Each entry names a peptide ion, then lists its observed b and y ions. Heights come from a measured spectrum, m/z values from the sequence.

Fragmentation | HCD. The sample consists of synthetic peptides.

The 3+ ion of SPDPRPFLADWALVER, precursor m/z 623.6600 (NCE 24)
175.119   14 y1
185.092   13 b2
300.119   25 b3
304.162   14 y2
387.219   18 y6(2+)
403.230   40 y3
455.743   19 b8(2+)
491.261   27 b9(2+)
516.314   77 y4
548.775   57 b10(2+)
587.351   94 y5
641.814   30 b11(2+)
677.333   58 b12(2+)
733.875   11 b13(2+)
773.430   32 y6
783.409   26 b14(2+)
785.430   100 y13(2+)
842.944   23 y14(2+)
888.457   37 y7
910.478   12 b8
959.495   12 y8
981.515   9 b9
1096.542   28 b10

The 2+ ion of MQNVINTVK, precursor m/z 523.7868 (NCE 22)
147.113   8 y1
246.181   3 y2
260.106   95 b2
337.216   1 y6(2+)
347.229   4 y3
374.149   19 b3
394.237   1 y7(2+)
458.267   25 y8(2+)
461.272   15 y4
473.218   21 b4
574.356   42 y5
586.302   4 b5
673.424   16 y6
700.345   1 b6
787.467   100 y7
801.392   1 b7
900.461   1 b8
915.526   11 y8

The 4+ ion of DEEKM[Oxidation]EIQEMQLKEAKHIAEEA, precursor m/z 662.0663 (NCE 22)
219.098   12 y2
245.077   43 b2
348.140   6 y3
389.650   17 b6(2+)
446.192   17 b7(2+)
499.929   7 y13(3+)
502.214   6 b4
510.221   19 b8(2+)
574.742   13 b9(2+)
585.630   13 y15(3+)
623.324   17 y16(3+)
683.870   13 y12(2+)
705.335   10 b17(3+)
743.029   10 b18(3+)
749.390   16 y13(2+)
758.049   16 y19(3+)
766.708   34 b19(3+)
778.292   25 b6
801.063   58 y20(3+)
809.723   94 b20(3+)
813.911   46 y14(2+)
852.737   100 b21(3+)
877.941   72 y15(2+)
891.376   9 b7

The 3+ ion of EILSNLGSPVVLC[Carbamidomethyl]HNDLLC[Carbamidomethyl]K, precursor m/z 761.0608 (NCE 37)
147.113   22 y1
243.134   100 b2
307.143   92 y2
356.218   11 b3
420.228   26 y3
533.312   21 y4
636.315   19 y10(2+)
648.339   11 y5
685.850   8 y11(2+)
734.376   38 y12(2+)
762.381   27 y6
806.403   17 y14(2+)
899.440   41 y7
1059.471   52 y8
1172.555   63 y9
1271.624   45 y10
1467.745   36 y12
1611.798   6 y14

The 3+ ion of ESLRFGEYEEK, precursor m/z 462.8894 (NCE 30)
147.113   95 y1
276.155   57 y2
284.634   26 y4(2+)
405.198   30 y3
486.267   11 b4
529.251   77 y8(2+)
568.261   100 y4
585.793   66 y9(2+)
629.309   41 y10(2+)
697.304   25 y5
754.325   48 y6
982.463   12 b8

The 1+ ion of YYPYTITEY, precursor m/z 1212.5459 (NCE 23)
311.124   1 y2
327.134   3 b2
412.171   3 y3
424.187   4 b3
525.255   3 y4
587.250   4 b4
626.303   8 y5
688.298   14 b5
789.367   1 y6
801.382   37 b6
886.419   100 y7
902.429   13 b7
1031.472   22 b8
1049.483   3 y8

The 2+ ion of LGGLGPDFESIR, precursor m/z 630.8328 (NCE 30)
171.113   11 b2
175.119   6 y1
228.134   45 b3
288.203   1 y2
341.218   6 b4
375.235   9 y3
383.690   1 y6(2+)
398.240   4 b5
432.217   22 y7(2+)
460.727   22 y8(2+)
504.278   8 y4
517.269   5 y9(2+)
545.780   3 y10(2+)
574.291   3 y11(2+)
651.346   18 y5
766.373   9 y6
863.426   58 y7
920.447   100 y8
1033.531   4 y9
1090.553   7 y10
1147.574   14 y11

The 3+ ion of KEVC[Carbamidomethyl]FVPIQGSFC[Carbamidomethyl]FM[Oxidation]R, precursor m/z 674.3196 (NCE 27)
175.119   12 y1
258.145   3 b2
315.130   5 y4(2+)
322.154   5 y2
382.194   16 b6(2+)
388.665   11 y5(2+)
430.720   17 b7(2+)
469.223   15 y3
517.244   6 b4
524.721   9 y8(2+)
551.292   4 b9(2+)
579.802   12 b10(2+)
623.318   4 b11(2+)
629.253   29 y4
629.789   31 y10(2+)
664.312   28 b5
763.381   100 b6
776.322   17 y5
860.433   4 b7
863.354   10 y6
920.375   57 y7
973.518   35 b8
1048.434   25 y8
1101.576   6 b9
1158.598   5 b10
1258.571   7 y10

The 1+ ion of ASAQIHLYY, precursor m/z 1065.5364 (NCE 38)
159.076   29 b2
230.114   10 b3
345.145   9 y2
358.172   100 b4
471.256   38 b5
595.287   10 y4
608.315   57 b6
721.399   10 b7

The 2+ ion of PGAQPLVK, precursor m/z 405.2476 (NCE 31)
147.113   47 y1
155.081   24 b2
226.119   20 b3
246.181   23 y2
354.177   69 b4
451.230   20 b5
456.318   55 y4
564.314   26 b6
584.377   4 y5
655.414   19 y6
663.382   8 b7
712.435   100 y7